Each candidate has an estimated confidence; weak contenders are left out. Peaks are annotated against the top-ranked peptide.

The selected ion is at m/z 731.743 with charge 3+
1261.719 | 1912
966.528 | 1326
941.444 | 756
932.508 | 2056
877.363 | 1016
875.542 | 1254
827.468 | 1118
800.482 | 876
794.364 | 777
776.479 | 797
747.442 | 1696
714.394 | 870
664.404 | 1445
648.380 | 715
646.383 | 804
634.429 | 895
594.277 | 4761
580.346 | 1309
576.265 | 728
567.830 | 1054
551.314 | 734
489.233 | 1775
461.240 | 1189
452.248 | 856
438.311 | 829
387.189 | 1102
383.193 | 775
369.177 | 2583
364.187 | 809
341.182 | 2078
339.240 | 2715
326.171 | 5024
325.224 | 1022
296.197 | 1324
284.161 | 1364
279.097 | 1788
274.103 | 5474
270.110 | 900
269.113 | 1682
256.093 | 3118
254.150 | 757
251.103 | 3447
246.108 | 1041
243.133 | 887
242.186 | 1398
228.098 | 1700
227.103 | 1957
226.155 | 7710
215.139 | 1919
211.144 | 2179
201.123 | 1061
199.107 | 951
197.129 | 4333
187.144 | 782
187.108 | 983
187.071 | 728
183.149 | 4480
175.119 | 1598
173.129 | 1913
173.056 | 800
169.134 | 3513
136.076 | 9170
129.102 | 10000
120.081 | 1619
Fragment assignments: 269.113 y2 +YS | 594.277 y5 +PID | 932.508 y8 +PKI | 173.056 b2 +DG | 274.103 b3 +T | 387.189 b4 +I | 966.528 b9 | 1261.719 b12 +PVV | 800.482 b15^2+ +PKI | 251.103 y2-H2O | 576.265 y5-H2O | 256.093 b3-H2O | 369.177 b4-H2O | 246.108 a3 | 296.197 PVV internal | 325.224 VPK internal | 326.171 EPV internal | 339.240 IKP internal | 438.311 VPKI internal | 452.248 PKPE internal | 489.233 PIDY internal | 634.429 PVVPKI internal | 664.404 PKIPID internal | 136.076 imm(Y)
Best hit: DGTIKPKPEPVVPKIPIDYS - good
Modified residues: none
Monoisotopic mass: 2192.2093 Da
Explained intensity: 44%
Bonds covered: 7 of 19
Cleavage: one end was not made by the enzyme

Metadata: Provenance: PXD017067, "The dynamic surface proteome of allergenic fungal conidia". Experimental condition: organism: Alternaria alternata; material: resting conidia. The proteins were cleaved with trypsin. Spectrometer: Q Exactive.